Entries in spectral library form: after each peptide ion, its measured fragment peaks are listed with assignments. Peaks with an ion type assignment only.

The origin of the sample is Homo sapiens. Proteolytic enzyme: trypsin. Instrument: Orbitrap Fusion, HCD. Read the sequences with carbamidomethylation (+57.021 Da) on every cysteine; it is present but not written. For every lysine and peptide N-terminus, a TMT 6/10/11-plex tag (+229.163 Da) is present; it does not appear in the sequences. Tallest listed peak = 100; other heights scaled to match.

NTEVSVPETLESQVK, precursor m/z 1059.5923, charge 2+
230.17=71 intact tag
344.21=24 b1
376.28=50 y1
445.26=13 b2
475.34=19 y2
546.31=9 a3
574.30=54 b3
603.40=16 y3
645.38=9 a4
673.37=45 b4
690.43=32 y4
732.41=11 a5
742.40=18 b5-18
760.40=77 b5
819.48=16 y5
831.48=21 a6
841.46=33 b6-18
859.47=77 b6
932.57=9 y6
1051.08=38 precursor-17^2+
1242.69=9 y9-17
1259.70=100 y9
1358.78=9 y10
1445.80=17 y11
1544.88=8 y12
Confidence: confident, 99%

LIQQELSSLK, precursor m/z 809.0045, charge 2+
230.17=100 intact tag
315.26=24 a1
343.25=58 b1
376.28=64 y1
428.34=9 a2
456.34=50 b2
489.36=21 y2
576.39=24 y3
584.40=32 b3
663.42=40 y4
712.46=19 b4
776.51=30 y5
800.00=18 precursor-18^2+
800.50=36 precursor-17^2+
841.50=36 b5
905.55=26 y6
954.59=29 b6
1033.61=25 y7
1041.61=16 b7
1110.64=10 b8-18
1128.65=14 b8
1144.65=11 y8-17
1161.67=42 y8
1223.72=8 b9-18
1241.74=9 b9
1274.75=41 y9
Confidence: confident, 99%